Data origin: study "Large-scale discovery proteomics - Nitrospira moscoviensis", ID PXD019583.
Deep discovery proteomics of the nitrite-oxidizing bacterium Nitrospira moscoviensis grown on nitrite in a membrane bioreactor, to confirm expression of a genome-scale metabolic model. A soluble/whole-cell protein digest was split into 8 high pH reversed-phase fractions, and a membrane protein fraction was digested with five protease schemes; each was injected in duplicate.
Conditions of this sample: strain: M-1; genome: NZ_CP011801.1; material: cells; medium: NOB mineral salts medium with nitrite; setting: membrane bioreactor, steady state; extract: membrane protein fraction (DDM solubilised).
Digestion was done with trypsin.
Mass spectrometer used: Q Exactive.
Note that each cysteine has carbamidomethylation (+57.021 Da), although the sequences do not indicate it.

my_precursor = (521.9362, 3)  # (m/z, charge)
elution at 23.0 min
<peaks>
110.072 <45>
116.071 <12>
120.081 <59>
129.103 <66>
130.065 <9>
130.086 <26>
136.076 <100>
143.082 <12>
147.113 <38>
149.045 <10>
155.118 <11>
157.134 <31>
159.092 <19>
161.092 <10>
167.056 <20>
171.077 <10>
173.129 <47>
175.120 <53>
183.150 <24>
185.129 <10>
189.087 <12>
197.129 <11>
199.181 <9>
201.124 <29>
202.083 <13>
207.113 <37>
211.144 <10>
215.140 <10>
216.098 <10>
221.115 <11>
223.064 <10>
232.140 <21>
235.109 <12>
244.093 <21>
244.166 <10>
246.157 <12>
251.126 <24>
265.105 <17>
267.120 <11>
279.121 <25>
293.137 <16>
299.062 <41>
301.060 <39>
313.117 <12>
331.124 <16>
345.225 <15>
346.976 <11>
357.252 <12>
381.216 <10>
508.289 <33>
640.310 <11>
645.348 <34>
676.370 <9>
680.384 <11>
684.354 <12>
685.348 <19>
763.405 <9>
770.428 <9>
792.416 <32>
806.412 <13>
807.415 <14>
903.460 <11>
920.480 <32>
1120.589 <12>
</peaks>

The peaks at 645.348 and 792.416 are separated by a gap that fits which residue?
Taking the difference yields 147.068, in agreement with phenylalanine (F), residue mass 147.068.

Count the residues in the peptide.
Residues: 13.

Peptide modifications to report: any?
No reportable modification.

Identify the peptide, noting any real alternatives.
LSNESIQFHYLGR
Conf.: very high, 99%

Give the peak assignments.
110.07: imm. H, 120.08: imm. F, 136.08: imm. Y, 173.13: a2, 175.12: y1, 201.12: b2, 232.14: y2, 313.12: SNE-H2O internal, 331.12: SNE internal, 345.23: y3, 508.29: y4, 645.35: y5, 792.42: y6, 920.48: y7, 1120.59: y9

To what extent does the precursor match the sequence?
+1.7 ppm, based on a calculated m/z of 521.9353.

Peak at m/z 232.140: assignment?
m/z 232.140 is identified as y2, representing the last 2 residues (GR), charge 1+.

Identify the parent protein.
Putative SAM-dependent methyltransferase (NITMOv2_3497, A0A0K2GGA7), residues 81 to 93.

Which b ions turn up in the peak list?
b2.